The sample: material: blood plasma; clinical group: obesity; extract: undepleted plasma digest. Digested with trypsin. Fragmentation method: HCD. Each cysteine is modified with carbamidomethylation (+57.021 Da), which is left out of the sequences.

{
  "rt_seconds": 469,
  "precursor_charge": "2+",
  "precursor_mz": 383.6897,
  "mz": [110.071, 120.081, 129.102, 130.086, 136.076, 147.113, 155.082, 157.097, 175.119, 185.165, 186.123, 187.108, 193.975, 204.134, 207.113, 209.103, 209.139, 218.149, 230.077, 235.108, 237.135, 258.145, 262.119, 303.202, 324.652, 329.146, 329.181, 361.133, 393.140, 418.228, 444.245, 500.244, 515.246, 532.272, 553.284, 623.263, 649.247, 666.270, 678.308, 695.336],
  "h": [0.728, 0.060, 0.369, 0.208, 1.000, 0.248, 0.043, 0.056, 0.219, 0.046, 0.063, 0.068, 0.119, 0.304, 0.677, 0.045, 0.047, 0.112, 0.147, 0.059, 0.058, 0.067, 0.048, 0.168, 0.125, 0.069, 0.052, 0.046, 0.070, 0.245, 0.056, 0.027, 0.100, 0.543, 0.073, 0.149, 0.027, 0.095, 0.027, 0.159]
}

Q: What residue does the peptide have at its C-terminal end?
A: Lysine, K.

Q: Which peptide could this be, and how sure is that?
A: AYNDVGK (very high)

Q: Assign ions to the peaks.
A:
| m/z | ion |
|---|---|
| 129.102 | y1-H2O |
| 130.086 | y1-NH3 |
| 136.076 | Imm-Y |
| 147.113 | y1 |
| 157.097 | int. VG |
| 186.123 | y2-H2O |
| 187.108 | y2-NH3 |
| 204.134 | y2 |
| 207.113 | a2 |
| 230.077 | int. ND |
| 235.108 | b2 |
| 303.202 | y3 |
| 329.146 | int. NDV |
| 393.140 | int. YND |
| 418.228 | y4 |
| 515.246 | y5-NH3 |
| 532.272 | y5 |
| 678.308 | y6-NH3 |
| 695.336 | y6 |